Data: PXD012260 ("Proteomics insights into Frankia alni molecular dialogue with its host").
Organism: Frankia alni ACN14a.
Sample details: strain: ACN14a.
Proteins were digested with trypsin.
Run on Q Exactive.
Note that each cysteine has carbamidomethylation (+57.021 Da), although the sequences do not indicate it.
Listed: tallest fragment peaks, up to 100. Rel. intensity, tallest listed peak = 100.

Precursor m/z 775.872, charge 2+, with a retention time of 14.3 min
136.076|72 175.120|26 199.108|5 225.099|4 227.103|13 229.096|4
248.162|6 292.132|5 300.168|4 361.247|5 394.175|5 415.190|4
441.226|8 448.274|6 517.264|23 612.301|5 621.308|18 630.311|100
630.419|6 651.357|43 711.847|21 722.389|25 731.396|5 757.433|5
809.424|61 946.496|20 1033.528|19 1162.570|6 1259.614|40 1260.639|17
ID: GAYPESHSAPIHER (prob. 99%)
Chemical formula: C67H99N21O22
Backbone bonds with an ion: 10 of 13
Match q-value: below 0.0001
Protein: Hydroxylase (FRAAL4824, Q0RGC3)
Measured neutral mass: 1549.729 Da
Order not fixed by the main ion series: G1-A2, P10-I11, H12-E13
Peak labels:
| m/z | ion |
|---|---|
| 136.076 | immonium Y |
| 175.120 | y1 |
| 199.108 | PE-CO internal |
| 225.099 | SH internal |
| 227.103 | PE internal |
| 292.132 | b3 |
| 441.226 | y3 |
| 517.264 | y9++ |
| 621.308 | y11-H2O++ |
| 630.311 | y11++ |
| 651.357 | y5 |
| 711.847 | y12++ |
| 722.389 | y6 |
| 809.424 | y7 |
| 946.496 | y8 |
| 1033.528 | y9 |
| 1162.570 | y10 |
| 1259.614 | y11 |